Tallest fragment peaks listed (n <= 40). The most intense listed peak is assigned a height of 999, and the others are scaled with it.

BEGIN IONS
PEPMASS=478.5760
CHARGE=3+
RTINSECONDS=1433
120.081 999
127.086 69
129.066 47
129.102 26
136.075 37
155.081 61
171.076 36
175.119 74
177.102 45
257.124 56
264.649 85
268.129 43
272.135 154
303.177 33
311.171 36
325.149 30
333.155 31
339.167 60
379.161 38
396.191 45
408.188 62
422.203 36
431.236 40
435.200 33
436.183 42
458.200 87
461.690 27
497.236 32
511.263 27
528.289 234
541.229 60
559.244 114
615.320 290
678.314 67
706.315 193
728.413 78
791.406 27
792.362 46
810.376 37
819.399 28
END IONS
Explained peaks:
immonium F	120.081
y1	175.119
internal-QQ	257.124
y4^2+	264.649
b2	272.135
y2	303.177
y3	431.236
b4	458.200
y4-NH3	511.263
y4	528.289
b5	559.244
y5	615.320
b6	706.315
a7	791.406
b7	819.399
Candidates, best first:
1) RN(+0.98)AN(+0.98)TFISPQQR | 0.99
PTMs: deamidation on N2 and deamidation on N4
Theoretical neutral mass: 1432.7059 Da
Cleavages seen: 9 of 11
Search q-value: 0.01
Source protein: Matrix Gla protein (MGP, P08493)
Position in protein: 38-49
Organism: Homo sapiens
Measured neutral mass: 1432.706 Da
Order not fixed by the main ion series: R1-N2, A3-N4

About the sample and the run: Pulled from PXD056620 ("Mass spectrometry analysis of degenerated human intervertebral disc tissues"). Taxon: Homo sapiens. FFPE sections lysed in SDS/TEAB, sonicated, S-Trap trypsin digestion, R3 desalting; nanoLC (UltiMate 3000) on Q Exactive HF Orbitrap, DDA, label-free. The sample: material: intervertebral disc; clinical group: degenerative disc disease. The protein sample was treated with trypsin for digestion. Instrument and fragmentation method: Q Exactive HF, HCD.